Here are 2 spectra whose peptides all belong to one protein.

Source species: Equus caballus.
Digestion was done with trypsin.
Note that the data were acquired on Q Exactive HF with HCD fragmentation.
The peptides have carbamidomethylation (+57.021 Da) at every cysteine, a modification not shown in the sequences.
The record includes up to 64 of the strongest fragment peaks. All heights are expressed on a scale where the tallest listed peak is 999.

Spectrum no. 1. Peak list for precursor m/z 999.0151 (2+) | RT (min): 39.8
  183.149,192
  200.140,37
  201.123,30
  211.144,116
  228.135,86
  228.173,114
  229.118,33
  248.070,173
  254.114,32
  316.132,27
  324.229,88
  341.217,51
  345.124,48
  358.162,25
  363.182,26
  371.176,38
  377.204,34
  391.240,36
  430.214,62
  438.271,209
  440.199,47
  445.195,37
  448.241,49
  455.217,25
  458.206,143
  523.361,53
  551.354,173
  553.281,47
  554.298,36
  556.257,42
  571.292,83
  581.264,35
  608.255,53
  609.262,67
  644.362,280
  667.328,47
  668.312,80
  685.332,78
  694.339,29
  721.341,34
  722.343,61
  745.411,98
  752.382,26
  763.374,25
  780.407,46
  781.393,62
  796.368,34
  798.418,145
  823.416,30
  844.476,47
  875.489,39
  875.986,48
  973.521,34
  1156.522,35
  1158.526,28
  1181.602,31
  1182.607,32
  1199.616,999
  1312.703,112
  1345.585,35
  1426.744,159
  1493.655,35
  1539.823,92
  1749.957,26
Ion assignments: 377.204 y3 +TEK, 448.241 y4 +A, 644.362 y6 +PV, 745.411 y7 +T, 844.476 y8 +V, 973.521 y9 +E, 1199.616 y11 +PE, 1312.703 y12 +I, 1426.744 y13 +N, 1539.823 y14 +L, 1749.957 y16 +PI, 875.489 y16^2, 248.070 b2 +SC, 345.124 b3 +P, 458.206 b4 +I, 571.292 b5 +L, 685.332 b6 +N, 798.418 b7 +I, 1181.602 y11-H2O, 440.199 b4-H2O, 553.281 b5-H2O, 667.328 b6-H2O, 668.312 b6-NH3, 780.407 b7-H2O, 781.393 b7-NH3, 430.214 a4, 183.149 PI-CO internal, 200.140 LN-CO internal, 201.123 VT internal, 211.144 PI internal, 228.135 LN internal, 229.118 EV internal, 324.229 PIL internal, 341.217 ILN internal, 358.162 EEV internal, 371.176 CPI internal, 438.271 PILN internal, 455.217 PEEV internal, 551.354 PILNI internal, 875.986 y16^2 iso1, 1182.607 y11-H2O iso1
Peptide call: SCPILNIPEEVTPVATEK
Estimated confidence: firm
Other contenders: -

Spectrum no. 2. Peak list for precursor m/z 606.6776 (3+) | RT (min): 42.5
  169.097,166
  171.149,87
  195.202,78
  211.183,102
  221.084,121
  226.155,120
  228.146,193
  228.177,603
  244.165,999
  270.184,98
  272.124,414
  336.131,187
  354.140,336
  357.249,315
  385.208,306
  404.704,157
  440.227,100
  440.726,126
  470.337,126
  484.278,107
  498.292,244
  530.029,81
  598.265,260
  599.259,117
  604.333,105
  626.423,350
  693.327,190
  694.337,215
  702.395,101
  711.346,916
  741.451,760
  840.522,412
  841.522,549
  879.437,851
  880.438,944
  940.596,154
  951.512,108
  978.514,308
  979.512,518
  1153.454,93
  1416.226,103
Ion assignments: 244.165 y2 +PK, 357.249 y3 +L, 470.337 y4 +L, 626.423 y6 +GV, 741.451 y7 +D, 840.522 y8 +V, 354.140 b3 +ESH, 598.265 b5 +PF, 711.346 b6 +L, 404.704 b7^2 +P, 879.437 b8 +A, 440.227 b8^2, 978.514 b9 +V, 226.155 y2-H2O, 336.131 b3-H2O, 693.327 b6-H2O, 169.097 PA internal, 270.184 AVV internal, 272.124 VDG internal, 385.208 AVVD internal, 880.438 b8 iso1
Peptide call: ESHPFLPAVVDGVLLPK
Estimated confidence: firm
Other contenders: -

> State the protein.
Carboxylic ester hydrolase (LOC100050992, A0A3Q2HQV6).

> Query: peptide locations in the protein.
ESHPFLPAVVDGVLLPK (358-374), SCPILNIPEEVTPVATEK (428-445).

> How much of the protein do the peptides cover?
6%, that is 35 of 610 residues.